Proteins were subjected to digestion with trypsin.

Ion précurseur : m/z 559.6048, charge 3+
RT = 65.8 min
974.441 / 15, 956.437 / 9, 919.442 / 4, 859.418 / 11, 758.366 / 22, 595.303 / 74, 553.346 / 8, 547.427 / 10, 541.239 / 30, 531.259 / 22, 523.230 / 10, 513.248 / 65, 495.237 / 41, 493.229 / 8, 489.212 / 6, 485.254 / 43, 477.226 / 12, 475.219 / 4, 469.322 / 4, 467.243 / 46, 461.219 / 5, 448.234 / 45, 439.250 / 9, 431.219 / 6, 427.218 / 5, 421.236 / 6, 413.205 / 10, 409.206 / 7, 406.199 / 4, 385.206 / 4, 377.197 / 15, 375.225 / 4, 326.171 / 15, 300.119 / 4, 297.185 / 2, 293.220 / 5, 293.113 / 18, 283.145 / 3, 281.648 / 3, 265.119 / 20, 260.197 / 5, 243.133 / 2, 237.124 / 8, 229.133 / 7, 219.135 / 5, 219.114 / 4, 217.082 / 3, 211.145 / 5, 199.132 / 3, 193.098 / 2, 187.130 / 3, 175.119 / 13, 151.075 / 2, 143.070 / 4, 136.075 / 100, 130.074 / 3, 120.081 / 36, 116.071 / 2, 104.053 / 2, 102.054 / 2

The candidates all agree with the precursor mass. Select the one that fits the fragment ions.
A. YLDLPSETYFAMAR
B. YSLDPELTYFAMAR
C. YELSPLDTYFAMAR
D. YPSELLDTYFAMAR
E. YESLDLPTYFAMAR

It is C, YELSPLDTYFAMAR.

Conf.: 99%
Marked peaks: 175.119 [y1], 377.197 [y3], 448.234 [y4], 595.303 [y5], 758.366 [y6], 859.418 [y7], 974.441 [y8], 293.113 [b2], 406.199 [b3], 493.229 [b4], 919.442 [b8], 956.437 [y8-H2O], 475.219 [b4-H2O], 265.119 [a2], 211.145 [int. PL], 217.082 [int. DT], 219.114 [int. FA], 243.133 [int. EL], 326.171 [int. PLD], 413.205 [int. SPLD], 427.218 [int. ELSP], 102.054 [imm. E], 104.053 [imm. M], 120.081 [imm. F], 136.075 [imm. Y]